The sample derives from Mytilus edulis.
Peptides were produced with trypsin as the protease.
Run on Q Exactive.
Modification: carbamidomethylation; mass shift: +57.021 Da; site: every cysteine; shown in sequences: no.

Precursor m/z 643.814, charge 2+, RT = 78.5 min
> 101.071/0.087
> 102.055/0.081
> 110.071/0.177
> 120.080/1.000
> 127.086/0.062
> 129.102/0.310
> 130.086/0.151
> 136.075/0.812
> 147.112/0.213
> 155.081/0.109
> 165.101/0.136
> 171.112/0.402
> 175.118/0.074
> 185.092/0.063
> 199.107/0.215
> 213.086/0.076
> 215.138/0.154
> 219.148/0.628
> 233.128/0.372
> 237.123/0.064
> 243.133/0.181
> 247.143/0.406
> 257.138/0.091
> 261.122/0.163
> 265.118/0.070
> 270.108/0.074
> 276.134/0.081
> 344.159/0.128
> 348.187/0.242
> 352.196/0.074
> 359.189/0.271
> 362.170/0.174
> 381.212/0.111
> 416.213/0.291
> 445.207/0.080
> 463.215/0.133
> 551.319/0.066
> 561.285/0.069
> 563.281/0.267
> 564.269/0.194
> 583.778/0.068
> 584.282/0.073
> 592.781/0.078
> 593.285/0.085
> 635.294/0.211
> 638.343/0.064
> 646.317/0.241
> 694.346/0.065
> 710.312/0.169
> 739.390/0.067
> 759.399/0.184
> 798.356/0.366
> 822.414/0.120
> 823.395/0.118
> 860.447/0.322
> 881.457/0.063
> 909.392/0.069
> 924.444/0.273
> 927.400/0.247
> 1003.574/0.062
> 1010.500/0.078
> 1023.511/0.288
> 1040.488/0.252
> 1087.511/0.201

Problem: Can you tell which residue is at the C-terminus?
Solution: Lysine (K).

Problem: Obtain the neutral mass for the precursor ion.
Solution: A neutral mass of 1285.613 Da follows from (m/z − 1.00728) × 2.

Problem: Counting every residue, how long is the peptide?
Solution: Number of residues: 12.

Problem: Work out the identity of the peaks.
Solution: 147.11 y_1 +K; 348.19 y_4 +GSG; 463.22 y_5 +D; 564.27 y_6 +T; 635.29 y_7 +A; 798.36 y_8 +Y; 927.40 y_9 +E; 1040.49 y_10 +I; 247.14 b_2 +FV; 129.10 y_1-18; 130.09 y_1-17; 445.21 y_5-18; 909.39 y_9-18; 561.29 y_11-18^2+; 219.15 a_2; 215.14 internal IE-28; 243.13 internal IE; 102.06 immonium E; 120.08 immonium F; 136.08 immonium Y

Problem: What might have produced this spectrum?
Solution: FVIEYATDGSGK
ID confidence: firm, 99%
Probable co-eluting peptide: TPYTIM[Oxidation]FGPDK (2+), giving 199.11 b_2; 359.19 y_3; 362.17 b_3; 416.21 y_4; 563.28 y_5; 710.31 y_6; 823.40 y_7; 924.44 y_8; 1087.51 y_9